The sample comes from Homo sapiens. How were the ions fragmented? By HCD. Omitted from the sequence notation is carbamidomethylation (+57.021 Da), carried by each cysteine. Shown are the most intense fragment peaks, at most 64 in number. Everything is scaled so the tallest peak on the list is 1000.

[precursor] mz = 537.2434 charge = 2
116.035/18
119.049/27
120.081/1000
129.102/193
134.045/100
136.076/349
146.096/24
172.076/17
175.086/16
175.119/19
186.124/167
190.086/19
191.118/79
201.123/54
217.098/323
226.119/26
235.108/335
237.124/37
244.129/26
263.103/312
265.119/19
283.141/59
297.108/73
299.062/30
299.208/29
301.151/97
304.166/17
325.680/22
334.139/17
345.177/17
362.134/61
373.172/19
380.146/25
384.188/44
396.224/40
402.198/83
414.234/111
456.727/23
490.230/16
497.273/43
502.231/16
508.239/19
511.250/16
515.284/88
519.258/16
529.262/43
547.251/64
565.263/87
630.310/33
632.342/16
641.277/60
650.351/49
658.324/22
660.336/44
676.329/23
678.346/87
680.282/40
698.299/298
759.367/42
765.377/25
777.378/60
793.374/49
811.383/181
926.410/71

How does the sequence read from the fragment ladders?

Taking the precursor at m/z 537.2434 with its charge of 2+, we get a neutral mass of 1072.472 Da.

Reading the y ions from the C-terminus, with water plus a proton (19.018) as the start:
y1 134.045: +115.027 = D
y2 297.108: +163.063 = Y
y ion 641.277: +344.169 = a stretch that the mass alone does not identify
y ion 698.299: +57.022 = G
y ion 811.383: +113.084 = L/I
y ion 926.410: +115.027 = D
From the final y ion to the whole peptide (MH+): 147.07 = F

b ions: N-terminus first, starting mass one proton (1.007):
b2 263.103: +262.096 = possibly D + F, or M + M
b ion 676.329: +413.226 = a stretch that the mass alone does not identify
b ion 777.378: +101.049 = T
How far from the last b ion to MH+ minus water? 278.09 = possibly D + Y, or F + M, or M + M(+15.99)

b 676.329 plus y 641.277 differs from the neutral mass plus two protons by 243.12 = possibly D + K, or G + W, or R + S

These steps get as far as FDLG{243.12}TYD, leaving the gaps open. Each L may be isoleucine.

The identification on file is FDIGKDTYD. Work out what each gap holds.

243.12 = KD (calculated 243.122)
Its calculated mass is 1072.471 Da, and the precursor gives 1072.472.

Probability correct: 99%
Explained peaks:
mz,ion
116.04,y1-H2O
120.08,F immonium
134.05,y1
136.08,Y immonium
186.12,int(GK)
235.11,a2
237.12,int(TY-CO)
244.13,int(KD)
263.10,b2
265.12,int(TY)
297.11,y2
299.21,int(IGK)
301.15,int(GKD)
345.18,int(KDT)
380.15,y3-H2O
402.20,int(GKDT)
414.23,int(DIGK)
508.24,int(KDTY)
641.28,y5
658.32,b6-H2O
676.33,b6
680.28,y6-H2O
698.30,y6
759.37,b7-H2O
777.38,b7
793.37,y7-H2O
811.38,y7
926.41,y8